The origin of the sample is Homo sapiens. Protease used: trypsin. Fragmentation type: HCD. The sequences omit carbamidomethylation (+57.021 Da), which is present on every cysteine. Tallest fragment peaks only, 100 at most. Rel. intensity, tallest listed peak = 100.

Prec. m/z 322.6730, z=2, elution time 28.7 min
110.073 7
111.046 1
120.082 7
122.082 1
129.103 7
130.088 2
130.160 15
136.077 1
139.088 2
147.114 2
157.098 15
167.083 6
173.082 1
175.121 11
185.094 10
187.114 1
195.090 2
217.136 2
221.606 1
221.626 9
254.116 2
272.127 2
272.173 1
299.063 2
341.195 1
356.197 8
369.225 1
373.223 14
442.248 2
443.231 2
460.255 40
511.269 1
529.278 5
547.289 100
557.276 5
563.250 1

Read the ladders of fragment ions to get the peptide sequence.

The uncharged mass of the precursor at m/z 322.6730 (2+) is 643.331 Da.

y series, read from the C-terminus, beginning at water plus a proton (19.018):
y1 175.121: +156.103 = R
y2 272.173: +97.052 = P
y3 373.223: +101.050 = T
y4 460.255: +87.032 = S
y5 547.289: +87.034 = S
From the last y ion to the intact peptide (MH+): 97.05 = P

b ladder as read from the N-terminus, with a proton (1.007) as the base:
b2 185.094: +184.087 = a gap that may be P + S (this step gives no order)
b3 272.127: +87.033 = S
From the last b ion to the whole peptide (MH+, less water): 354.20 = an open gap

The matching sequence is PSSTPR, which has a calculated mass of 643.329 Da.

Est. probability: 0.99
What each peak is: {"547.289": "y5", "460.255": "y4", "157.098": "a2", "373.223": "y3", "175.121": "y1", "185.094": "b2", "221.626": "y4-H2O 2+", "356.197": "y3-NH3", "167.083": "b2-H2O", "529.278": "y5-H2O", "254.116": "b3-H2O", "443.231": "y4-NH3", "442.248": "y4-H2O", "272.127": "b3", "272.173": "y2"}